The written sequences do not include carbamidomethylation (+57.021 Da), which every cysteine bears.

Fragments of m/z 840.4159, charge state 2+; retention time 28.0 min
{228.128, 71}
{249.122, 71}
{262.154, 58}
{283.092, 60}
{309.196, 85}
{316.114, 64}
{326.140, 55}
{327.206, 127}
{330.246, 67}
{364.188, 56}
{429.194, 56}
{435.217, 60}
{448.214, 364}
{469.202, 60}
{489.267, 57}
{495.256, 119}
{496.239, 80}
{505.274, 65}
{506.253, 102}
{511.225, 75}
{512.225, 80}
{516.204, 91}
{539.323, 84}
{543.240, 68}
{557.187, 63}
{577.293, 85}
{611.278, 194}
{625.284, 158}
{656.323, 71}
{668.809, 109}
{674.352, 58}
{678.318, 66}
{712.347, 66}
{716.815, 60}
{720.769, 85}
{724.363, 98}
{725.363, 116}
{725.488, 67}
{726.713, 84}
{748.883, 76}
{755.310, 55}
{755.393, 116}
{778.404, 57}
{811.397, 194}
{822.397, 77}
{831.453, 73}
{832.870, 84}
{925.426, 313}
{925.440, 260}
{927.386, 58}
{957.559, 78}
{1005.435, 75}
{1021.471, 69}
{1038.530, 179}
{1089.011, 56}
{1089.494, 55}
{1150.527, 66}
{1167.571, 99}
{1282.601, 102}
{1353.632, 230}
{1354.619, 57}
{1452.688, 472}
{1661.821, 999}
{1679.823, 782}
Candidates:
1. QVVADELNSLYGESR (firm)
Molecular formula: C71H114N20O27; Calculated mass: 1678.8162 Da; Cleavages seen: 11 of 14; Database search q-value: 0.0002; Neutral mass: 1678.817 Da
Fragment matches:
y(2) 262.15
b(3)-H2O 309.20
internal ADE 316.11
b(3) 327.21
internal SLY 364.19
y(4) 448.21
b(5)-H2O 495.26
b(5)-NH3 496.24
y(5) 611.28
b(6)-NH3 625.28
y(12)-NH3++ 668.81
y(6) 724.36
b(7) 755.39
y(7) 811.40
y(8) 925.44
y(9) 1038.53
y(10)-NH3 1150.53
y(10) 1167.57
y(11) 1282.60
y(12) 1353.63
y(13) 1452.69
parent 1679.82

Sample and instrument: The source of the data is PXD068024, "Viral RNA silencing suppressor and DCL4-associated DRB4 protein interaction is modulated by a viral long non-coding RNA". Species of origin: Nicotiana benthamiana. Conditions of this sample: material: leaf; treatment: TurboID-EYFP-p14 (bait); extract: streptavidin enrichment of biotinylated proteins; dose: 200 µM biotin; time: 40 h post-infiltration plus 6 h biotin; method: timsTOF Pro 2, DDA. The digestion used trypsin.